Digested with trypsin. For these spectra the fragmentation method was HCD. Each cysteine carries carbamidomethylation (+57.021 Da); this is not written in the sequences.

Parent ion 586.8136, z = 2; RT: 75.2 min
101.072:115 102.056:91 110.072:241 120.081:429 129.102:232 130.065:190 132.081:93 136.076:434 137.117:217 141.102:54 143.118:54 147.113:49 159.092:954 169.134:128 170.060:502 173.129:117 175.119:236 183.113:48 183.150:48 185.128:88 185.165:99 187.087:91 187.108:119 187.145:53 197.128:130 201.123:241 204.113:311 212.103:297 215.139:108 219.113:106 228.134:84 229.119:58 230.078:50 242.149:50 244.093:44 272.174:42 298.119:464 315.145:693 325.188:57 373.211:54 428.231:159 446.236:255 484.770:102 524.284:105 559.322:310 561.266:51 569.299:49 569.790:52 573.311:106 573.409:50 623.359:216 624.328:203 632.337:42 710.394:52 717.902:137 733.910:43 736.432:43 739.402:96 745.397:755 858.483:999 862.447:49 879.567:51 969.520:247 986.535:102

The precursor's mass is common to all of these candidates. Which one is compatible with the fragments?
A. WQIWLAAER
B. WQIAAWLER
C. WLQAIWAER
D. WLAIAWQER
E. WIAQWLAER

(A)

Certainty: almost certain
Peak annotations:
  101.072 Q immonium
  102.056 E immonium
  159.092 W immonium
  175.119 y1
  185.128 LA internal
  242.149 QI internal
  298.119 b2-NH3
  315.145 b2
  373.211 y6(2+)
  428.231 b3
  446.236 y4
  484.770 y8-H2O(2+)
  559.322 y5
  745.397 y6
  858.483 y7
  969.520 y8-NH3
  986.535 y8